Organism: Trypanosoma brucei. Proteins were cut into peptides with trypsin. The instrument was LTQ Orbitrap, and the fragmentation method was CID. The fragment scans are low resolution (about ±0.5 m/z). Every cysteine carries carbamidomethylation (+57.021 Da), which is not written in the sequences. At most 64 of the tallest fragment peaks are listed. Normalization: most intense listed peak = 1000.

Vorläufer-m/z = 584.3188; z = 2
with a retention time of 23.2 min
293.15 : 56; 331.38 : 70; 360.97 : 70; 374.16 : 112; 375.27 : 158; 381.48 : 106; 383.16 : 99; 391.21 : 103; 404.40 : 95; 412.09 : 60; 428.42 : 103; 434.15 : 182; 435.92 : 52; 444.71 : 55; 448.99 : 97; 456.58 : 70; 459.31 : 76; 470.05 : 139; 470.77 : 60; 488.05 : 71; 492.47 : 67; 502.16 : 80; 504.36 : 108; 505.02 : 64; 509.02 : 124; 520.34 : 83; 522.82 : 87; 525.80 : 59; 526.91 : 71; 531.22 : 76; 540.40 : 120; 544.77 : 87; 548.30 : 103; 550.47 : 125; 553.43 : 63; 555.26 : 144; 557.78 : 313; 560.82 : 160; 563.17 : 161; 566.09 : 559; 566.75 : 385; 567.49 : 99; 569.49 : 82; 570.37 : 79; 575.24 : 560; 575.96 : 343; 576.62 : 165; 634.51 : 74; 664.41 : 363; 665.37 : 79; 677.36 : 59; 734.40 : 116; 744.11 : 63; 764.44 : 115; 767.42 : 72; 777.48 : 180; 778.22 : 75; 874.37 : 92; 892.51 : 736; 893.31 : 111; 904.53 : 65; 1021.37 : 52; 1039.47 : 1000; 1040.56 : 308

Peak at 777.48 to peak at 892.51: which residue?
The spacing comes out at 115.03. That corresponds to aspartate (D), residue mass 115.03.

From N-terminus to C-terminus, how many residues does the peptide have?
Residues: 10.

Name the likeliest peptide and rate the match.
{"KFDITESTVK": "secure, 99%"}

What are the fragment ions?
b3-NH3 = 374.16, b3 = 391.21, y4 = 434.15, b4 = 504.36, y9++ = 520.34, parent-H2O++ = 575.24, y6 = 664.41, y6 M+1 = 665.37, b6 = 734.40, y7 = 777.48, y8 = 892.51, b8-H2O = 904.53, y9 = 1039.47, y9 M+1 = 1040.56

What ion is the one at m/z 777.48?
The peak at m/z 777.48 belongs to y7, i.e. the last 7 residues (ITESTVK), charge 1+.